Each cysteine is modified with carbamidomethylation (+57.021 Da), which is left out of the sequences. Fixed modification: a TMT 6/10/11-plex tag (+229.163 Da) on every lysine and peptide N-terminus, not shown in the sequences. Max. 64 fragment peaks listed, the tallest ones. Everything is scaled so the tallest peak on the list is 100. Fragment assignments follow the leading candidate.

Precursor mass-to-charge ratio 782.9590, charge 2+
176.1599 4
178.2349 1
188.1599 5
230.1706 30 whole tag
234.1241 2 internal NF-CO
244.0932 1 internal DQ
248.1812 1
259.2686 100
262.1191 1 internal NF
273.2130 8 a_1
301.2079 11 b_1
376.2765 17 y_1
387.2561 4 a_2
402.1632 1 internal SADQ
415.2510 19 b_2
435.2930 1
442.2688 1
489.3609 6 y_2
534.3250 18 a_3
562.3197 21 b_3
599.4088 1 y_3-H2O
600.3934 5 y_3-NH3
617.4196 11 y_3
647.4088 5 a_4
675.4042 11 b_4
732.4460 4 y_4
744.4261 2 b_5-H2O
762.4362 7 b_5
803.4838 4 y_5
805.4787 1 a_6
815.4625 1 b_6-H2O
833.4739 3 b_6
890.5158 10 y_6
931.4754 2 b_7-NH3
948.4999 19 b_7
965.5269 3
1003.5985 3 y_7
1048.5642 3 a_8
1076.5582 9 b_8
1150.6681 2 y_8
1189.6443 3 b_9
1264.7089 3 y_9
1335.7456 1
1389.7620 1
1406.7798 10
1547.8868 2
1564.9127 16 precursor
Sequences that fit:
1. ANFISADQIK, probability 99%
Formula: C65[13C]8H119N15[15N]2O20
Monoisotopic mass: 1563.9026 Da
Precursor mass error: +0.5 ppm
Matched intensity: 67%
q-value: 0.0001
Protein's organism: Bacillus subtilis
Order taken from the database: none

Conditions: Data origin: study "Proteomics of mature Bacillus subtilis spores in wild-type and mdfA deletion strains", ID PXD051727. Biological source: Bacillus subtilis PY79. Sample conditions: strain: PY79; material: mature spores; extract: high pH reversed-phase peptide fraction; fraction: 5. Proteins were subjected to digestion with trypsin. Instrument: Orbitrap Fusion.